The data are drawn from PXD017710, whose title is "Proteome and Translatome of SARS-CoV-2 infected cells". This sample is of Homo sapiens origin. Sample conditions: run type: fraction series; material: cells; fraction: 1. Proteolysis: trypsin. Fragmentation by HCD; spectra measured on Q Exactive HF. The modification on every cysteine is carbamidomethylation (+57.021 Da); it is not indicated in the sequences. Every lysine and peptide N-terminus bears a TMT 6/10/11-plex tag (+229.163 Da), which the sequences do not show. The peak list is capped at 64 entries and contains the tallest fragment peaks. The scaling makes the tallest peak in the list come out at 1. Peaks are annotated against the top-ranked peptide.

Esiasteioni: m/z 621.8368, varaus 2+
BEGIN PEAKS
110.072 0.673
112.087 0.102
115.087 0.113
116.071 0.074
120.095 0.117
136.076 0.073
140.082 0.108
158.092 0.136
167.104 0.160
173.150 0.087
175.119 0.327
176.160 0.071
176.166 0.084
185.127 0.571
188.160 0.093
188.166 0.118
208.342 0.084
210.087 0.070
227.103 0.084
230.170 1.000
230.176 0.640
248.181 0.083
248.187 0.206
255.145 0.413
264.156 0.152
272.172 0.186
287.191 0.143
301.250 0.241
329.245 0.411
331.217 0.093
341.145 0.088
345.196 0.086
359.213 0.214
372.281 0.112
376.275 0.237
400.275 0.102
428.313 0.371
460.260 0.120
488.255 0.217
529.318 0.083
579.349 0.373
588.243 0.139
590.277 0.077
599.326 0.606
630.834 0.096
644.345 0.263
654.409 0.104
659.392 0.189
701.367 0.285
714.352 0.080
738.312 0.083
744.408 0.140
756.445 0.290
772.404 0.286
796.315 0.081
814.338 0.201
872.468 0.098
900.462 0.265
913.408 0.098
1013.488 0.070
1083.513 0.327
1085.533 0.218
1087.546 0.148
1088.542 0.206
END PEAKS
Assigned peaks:
  175.119 y1 +R
  272.172 y2 +P
  599.326 y6
  714.352 y7 +D
  287.191 b1 +G
  400.275 b2 +I
  529.318 b3 +E
  644.345 b4 +D
  701.367 b5 +G
  772.404 b6 +A
  900.462 b7 +Q
  158.092 y1-NH3
  255.145 y2-NH3
  372.281 a2
  744.408 a6
  872.468 a7
  112.087 imm. R-NH3
  230.170 tag ion
Suggested sequence: GIEDGAQAPR (confidence 0.99)
Intensity explained: 35%; Cleavages seen: 9 of 9; Protein: Membrane-associated phosphatidylinositol transfer protein 1 (PITPNM1, O00562); Protein's organism: Homo sapiens; Observed mass: 1241.659 Da